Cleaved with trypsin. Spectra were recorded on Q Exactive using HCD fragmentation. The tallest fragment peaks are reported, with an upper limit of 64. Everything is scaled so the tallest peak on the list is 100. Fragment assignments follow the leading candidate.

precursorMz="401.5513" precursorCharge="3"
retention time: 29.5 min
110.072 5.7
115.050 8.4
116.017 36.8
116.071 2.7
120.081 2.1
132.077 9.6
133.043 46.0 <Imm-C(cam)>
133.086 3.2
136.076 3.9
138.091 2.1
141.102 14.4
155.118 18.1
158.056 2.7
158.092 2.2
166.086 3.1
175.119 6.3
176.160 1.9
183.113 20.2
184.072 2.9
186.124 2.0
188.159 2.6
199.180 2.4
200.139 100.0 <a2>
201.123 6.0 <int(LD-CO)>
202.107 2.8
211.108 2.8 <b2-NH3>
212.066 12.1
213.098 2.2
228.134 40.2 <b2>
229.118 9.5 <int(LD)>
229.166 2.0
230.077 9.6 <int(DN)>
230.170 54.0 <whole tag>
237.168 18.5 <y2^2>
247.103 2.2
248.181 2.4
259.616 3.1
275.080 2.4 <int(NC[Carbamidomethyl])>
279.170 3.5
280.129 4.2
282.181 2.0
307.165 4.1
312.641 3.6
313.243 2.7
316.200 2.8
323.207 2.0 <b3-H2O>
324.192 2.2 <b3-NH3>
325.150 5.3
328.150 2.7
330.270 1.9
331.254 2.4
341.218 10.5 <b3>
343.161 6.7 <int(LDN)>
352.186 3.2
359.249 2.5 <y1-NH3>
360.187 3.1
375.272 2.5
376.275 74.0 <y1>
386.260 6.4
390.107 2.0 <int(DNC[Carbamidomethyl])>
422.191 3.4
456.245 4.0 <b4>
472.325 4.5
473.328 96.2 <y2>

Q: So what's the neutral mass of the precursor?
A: Applying (m/z − 1.00728) × 3 yields 1201.632 Da.

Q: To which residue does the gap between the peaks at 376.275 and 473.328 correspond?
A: The peaks are 97.053 apart, matching proline (P) with residue mass 97.053.

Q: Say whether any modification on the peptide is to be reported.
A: Yes, the peptide carries carbamidomethylation on C6 and a TMT 6/10/11-plex tag on K8.

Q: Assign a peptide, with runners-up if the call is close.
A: NILDNC[Carbamidomethyl]PK[TMT6plex] (95%)

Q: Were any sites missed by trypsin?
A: No site was missed.

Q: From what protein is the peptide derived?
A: Thrombospondin-4 (THBS4, P35443), residues 577 to 584.

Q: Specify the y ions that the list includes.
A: y1 and y2.

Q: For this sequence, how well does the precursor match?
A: The theoretical m/z is 401.5515, which gives an error of -0.6 ppm.